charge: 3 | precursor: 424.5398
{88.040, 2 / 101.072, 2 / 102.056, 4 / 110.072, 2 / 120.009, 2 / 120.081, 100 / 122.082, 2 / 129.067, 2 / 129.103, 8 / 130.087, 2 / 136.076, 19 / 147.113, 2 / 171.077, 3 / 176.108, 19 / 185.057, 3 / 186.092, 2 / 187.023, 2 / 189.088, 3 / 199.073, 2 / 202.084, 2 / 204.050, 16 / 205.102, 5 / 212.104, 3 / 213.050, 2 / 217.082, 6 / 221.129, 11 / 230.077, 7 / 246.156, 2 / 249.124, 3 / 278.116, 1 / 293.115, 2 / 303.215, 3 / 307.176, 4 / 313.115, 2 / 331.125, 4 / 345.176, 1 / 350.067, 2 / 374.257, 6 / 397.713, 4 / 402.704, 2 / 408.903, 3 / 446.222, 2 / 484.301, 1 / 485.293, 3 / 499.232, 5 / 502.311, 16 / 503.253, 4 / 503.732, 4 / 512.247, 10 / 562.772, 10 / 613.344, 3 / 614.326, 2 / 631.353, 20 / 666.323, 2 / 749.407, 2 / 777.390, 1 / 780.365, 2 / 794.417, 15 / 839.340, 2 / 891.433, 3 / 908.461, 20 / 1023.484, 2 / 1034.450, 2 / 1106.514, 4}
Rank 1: FTDNYEQARK
How sure: 0.99
Competing matches: -
Modifications: none; Error: +2.6 ppm; Intensity explained: 74%; Cleavages seen: 8 of 9; From protein: GDP-L-fucose synthase (GFUS, Q13630); Species: Homo sapiens; Precursor neutral mass: 1270.598 Da; Order not shown by the fragments: Q7-A8
Annotation:
{88.040, 2 immonium D / 101.072, 2 immonium Q / 102.056, 4 immonium E / 110.072, 2 ? / 120.009, 2 ? / 120.081, 100 immonium F / 122.082, 2 ? / 129.067, 2 ? / 129.103, 8 y1-18 / 130.087, 2 y1-17 / 136.076, 19 immonium Y / 147.113, 2 y1 / 171.077, 3 ? / 176.108, 19 ? / 185.057, 3 ? / 186.092, 2 ? / 187.023, 2 ? / 189.088, 3 internal TD-28 / 199.073, 2 internal TD-18 / 202.084, 2 internal DN-28 / 204.050, 16 ? / 205.102, 5 ? / 212.104, 3 ? / 213.050, 2 ? / 217.082, 6 internal TD / 221.129, 11 a2 / 230.077, 7 internal DN / 246.156, 2 ? / 249.124, 3 b2 / 278.116, 1 internal NY / 293.115, 2 internal YE / 303.215, 3 y2 / 307.176, 4 y5-18^2 / 313.115, 2 internal TDN-18 / 331.125, 4 internal TDN / 345.176, 1 ? / 350.067, 2 ? / 374.257, 6 ? / 397.713, 4 y6^2 / 402.704, 2 ? / 408.903, 3 ? / 446.222, 2 y7-17^2 / 484.301, 1 y4-18 / 485.293, 3 ? / 499.232, 5 ? / 502.311, 16 y4 / 503.253, 4 ? / 503.732, 4 y8-17^2 / 512.247, 10 y8^2 / 562.772, 10 y9^2 / 613.344, 3 y5-18 / 614.326, 2 y5-17 / 631.353, 20 y5 / 666.323, 2 ? / 749.407, 2 ? / 777.390, 1 y6-17 / 780.365, 2 ? / 794.417, 15 y6 / 839.340, 2 ? / 891.433, 3 y7-17 / 908.461, 20 y7 / 1023.484, 2 y8 / 1034.450, 2 ? / 1106.514, 4 ?}

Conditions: The sample originates from Homo sapiens. Recorded for this sample: extract: MHC class I immunoprecipitated peptides. Prep note: protease digestion skipped. Instrument: orbitrap.